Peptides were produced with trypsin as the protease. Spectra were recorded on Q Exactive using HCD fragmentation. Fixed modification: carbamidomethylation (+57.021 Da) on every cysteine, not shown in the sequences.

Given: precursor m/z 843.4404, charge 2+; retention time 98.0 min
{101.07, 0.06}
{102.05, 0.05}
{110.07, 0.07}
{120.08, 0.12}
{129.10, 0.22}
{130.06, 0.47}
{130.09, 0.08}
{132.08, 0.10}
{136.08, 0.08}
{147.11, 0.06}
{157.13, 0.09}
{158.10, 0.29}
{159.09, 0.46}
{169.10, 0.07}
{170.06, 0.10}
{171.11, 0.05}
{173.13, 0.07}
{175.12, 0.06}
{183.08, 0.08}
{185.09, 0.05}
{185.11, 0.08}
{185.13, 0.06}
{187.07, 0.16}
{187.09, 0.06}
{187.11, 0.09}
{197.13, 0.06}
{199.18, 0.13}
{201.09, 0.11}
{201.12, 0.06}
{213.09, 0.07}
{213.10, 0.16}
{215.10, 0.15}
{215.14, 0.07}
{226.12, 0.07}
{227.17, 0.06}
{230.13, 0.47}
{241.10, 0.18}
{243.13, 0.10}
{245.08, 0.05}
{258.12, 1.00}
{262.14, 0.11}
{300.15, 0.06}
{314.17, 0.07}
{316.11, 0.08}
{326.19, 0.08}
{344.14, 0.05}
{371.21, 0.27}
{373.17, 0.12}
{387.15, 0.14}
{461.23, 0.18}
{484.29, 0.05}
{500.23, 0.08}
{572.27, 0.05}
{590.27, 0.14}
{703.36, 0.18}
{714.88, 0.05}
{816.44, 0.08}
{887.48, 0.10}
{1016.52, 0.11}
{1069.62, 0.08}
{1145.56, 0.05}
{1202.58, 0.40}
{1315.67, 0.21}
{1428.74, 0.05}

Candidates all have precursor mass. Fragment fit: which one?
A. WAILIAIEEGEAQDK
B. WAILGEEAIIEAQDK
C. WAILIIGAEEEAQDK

B; WAILGEEAIIEAQDK. For the b and y ions, the match counts are 11 for A, 16 for B and 11 for C.

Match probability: 0.99
Assigned peaks: 101.07 [immonium Q], 102.05 [immonium E], 129.10 [y1-H2O], 130.09 [y1-NH3], 147.11 [y1], 157.13 [internal AI-CO], 159.09 [immonium W], 171.11 [internal LG], 183.08 [internal EA-H2O], 185.13 [internal AI], 187.07 [internal GE], 199.18 [internal IL-CO], 201.09 [internal EA], 215.14 [internal IE-CO], 227.17 [internal IL], 230.13 [a2], 243.13 [internal IE], 258.12 [b2], 262.14 [y2], 300.15 [internal LGE], 314.17 [internal EAI], 316.11 [internal GEE], 371.21 [b3], 373.17 [y3-NH3], 387.15 [internal GEEA], 461.23 [y4], 484.29 [b4], 572.27 [y5-H2O], 590.27 [y5], 703.36 [y6], 714.88 [y13++], 816.44 [y7], 887.48 [y8], 1016.52 [y9], 1145.56 [y10], 1202.58 [y11], 1315.67 [y12], 1428.74 [y13]